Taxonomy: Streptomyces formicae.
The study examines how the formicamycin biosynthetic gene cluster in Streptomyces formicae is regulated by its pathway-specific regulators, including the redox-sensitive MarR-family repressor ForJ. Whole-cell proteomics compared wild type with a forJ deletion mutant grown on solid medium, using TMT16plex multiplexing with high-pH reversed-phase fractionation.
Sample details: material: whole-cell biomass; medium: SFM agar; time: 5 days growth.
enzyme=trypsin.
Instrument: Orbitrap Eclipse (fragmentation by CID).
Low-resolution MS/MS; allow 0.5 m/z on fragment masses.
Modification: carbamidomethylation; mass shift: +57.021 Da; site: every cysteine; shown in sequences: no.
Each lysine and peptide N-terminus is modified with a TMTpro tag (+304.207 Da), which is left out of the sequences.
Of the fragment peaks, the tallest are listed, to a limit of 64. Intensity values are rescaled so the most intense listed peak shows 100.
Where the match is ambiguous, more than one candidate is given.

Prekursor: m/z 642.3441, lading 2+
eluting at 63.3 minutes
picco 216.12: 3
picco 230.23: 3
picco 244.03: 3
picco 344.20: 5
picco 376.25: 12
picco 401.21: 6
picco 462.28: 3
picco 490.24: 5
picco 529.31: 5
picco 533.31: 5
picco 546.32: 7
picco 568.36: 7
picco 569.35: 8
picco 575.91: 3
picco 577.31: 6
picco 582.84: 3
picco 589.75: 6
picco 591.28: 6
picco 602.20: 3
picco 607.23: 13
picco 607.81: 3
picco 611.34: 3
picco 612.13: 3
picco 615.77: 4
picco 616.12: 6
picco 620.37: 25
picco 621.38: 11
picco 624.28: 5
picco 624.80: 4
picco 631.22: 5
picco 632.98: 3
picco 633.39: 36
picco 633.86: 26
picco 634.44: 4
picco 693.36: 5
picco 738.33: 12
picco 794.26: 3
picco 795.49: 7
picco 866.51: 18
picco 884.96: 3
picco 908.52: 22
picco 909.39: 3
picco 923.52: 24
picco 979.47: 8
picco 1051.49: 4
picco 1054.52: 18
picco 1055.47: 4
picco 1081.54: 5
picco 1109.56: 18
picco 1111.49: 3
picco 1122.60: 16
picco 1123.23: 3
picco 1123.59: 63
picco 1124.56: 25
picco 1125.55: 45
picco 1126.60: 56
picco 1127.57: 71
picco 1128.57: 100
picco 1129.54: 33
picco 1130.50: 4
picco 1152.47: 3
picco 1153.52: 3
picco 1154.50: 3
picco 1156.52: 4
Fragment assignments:
ion	m/z
y(2)-NH3	344.20
b(1)	376.25
y(3)-NH3	401.21
a(2)	462.28
b(2)	490.24
y(5)-NH3	529.31
y(5)	546.32
b(3)	591.28
precursor-H2O 2+	633.39
y(6)	693.36
b(4)	738.33
b(5)	795.49
b(6)	866.51
y(8)	908.52
y(8) isotope	909.39
b(7)	923.52
b(8)	1109.56
First choice: ANTFGAGWR (prob. 0.99)
Calculated monoisotopic mass: 1282.6743 Da
Mass error: -0.5 ppm
Share of listed intensity explained: 23%
Peptide ends: one end was not made by the enzyme
Residues the ladder does not order: none